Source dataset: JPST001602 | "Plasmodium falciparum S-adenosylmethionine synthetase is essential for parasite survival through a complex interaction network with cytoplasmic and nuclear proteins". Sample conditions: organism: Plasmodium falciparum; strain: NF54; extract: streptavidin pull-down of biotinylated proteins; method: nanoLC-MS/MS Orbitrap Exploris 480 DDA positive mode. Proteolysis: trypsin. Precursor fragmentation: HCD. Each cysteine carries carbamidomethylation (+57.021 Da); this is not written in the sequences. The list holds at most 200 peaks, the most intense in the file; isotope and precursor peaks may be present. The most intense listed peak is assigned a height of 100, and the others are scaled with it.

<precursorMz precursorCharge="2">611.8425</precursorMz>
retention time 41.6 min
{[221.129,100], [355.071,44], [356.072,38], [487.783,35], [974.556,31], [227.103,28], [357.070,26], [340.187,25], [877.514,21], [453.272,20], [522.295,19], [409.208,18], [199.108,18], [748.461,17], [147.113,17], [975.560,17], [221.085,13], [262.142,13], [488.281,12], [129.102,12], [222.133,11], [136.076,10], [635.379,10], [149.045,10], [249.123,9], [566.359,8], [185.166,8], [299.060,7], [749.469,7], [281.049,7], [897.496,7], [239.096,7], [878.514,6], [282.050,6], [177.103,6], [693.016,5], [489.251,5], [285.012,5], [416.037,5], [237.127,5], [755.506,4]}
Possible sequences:
* TFPELLIFDK (confidence 99%)
PTMs: none
Elemental formula: C60H91N11O16
Theoretical neutral mass: 1221.6645 Da
Precursor error: +4.8 ppm
Bond coverage: 8 of 9
Peak annotations:
129.102	y1-H2O
147.113	y1
199.108	int(PE-CO)
221.129	a2
222.133	a2 M+1
227.103	int(PE)
249.123	b2
262.142	y2
340.187	int(PEL)
409.208	y3
453.272	int(PELL)
487.783	y8²⁺
488.281	y8²⁺ M+1
522.295	y4
566.359	int(PELLI)
635.379	y5
748.461	y6
749.469	y6 M+1
877.514	y7
878.514	y7 M+1
974.556	y8
975.560	y8 M+1